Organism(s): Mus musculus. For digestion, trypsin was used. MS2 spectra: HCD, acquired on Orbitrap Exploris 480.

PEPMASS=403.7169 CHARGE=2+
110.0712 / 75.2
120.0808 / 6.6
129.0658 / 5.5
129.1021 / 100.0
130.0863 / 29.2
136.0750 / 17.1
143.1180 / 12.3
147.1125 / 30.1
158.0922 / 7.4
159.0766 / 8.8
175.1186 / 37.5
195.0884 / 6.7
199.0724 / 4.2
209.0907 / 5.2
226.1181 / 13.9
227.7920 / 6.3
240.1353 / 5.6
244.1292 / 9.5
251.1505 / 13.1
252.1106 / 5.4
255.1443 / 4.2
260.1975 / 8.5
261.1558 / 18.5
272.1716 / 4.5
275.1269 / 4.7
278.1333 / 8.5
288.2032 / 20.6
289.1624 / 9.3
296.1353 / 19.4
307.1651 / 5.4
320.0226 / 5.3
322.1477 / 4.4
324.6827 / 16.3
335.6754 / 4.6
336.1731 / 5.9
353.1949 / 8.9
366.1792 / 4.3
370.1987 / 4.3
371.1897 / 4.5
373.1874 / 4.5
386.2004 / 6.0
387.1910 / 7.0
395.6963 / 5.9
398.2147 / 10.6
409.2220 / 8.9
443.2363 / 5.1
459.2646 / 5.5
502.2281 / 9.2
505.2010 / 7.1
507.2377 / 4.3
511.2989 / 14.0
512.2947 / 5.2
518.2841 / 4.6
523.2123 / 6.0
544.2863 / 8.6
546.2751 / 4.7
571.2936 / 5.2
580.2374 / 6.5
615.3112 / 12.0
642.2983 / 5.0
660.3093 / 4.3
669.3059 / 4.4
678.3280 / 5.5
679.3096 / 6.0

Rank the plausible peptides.
TGHLHNK
Reliability: secure, 99%

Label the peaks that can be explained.
y_1 147.11; y_2 261.16; y_3 398.21; y_4 511.30; y_5^2+ 324.68; y_6^2+ 353.19; b_2 159.08; b_3 296.14; b_4 409.22; b_5 546.28; y_1-H2O 129.10; y_1-NH3 130.09; y_2-NH3 244.13; b_6-NH3^2+ 322.15; a_5 518.28; immonium H 110.07

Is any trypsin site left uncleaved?
No.

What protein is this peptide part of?
GPN-loop GTPase 1 (Gpn1, Q8VCE2), residues 40 to 46.

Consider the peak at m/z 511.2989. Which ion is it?
The signal at m/z 511.2989 is annotated y_4: the last 4 residues (LHNK), charge 1+.

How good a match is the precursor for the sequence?
theoretical_mz=403.7170; error=-0.3 ppm.